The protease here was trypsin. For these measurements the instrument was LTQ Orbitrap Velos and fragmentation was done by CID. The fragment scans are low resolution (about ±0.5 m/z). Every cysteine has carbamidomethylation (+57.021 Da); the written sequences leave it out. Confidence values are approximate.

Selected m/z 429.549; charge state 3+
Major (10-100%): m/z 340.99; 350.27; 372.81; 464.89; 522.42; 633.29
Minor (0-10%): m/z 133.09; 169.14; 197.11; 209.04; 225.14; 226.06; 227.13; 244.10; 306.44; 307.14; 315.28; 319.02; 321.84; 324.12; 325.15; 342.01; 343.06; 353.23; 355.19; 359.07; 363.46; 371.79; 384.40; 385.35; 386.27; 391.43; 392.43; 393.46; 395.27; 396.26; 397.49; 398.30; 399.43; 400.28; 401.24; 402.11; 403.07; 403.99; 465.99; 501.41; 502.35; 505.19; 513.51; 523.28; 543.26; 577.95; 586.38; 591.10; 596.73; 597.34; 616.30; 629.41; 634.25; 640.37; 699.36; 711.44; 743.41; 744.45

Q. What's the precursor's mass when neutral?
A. The m/z less the proton mass (1.00728), all multiplied by 3, is 1285.625 Da.

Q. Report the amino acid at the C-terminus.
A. Lysine, written K.

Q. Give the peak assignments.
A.
522.42 → y9²⁺ or b9²⁺
464.89 → y8²⁺
340.99 → b3-H2O
372.81 → y6²⁺
244.10 → y2 or b2
359.07 → b3
315.28 → y5²⁺
501.41 → y4
400.28 → y3

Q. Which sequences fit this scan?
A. DQDALDQTRPK
Confidence: very strong, 99%

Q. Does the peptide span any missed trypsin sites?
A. None were missed.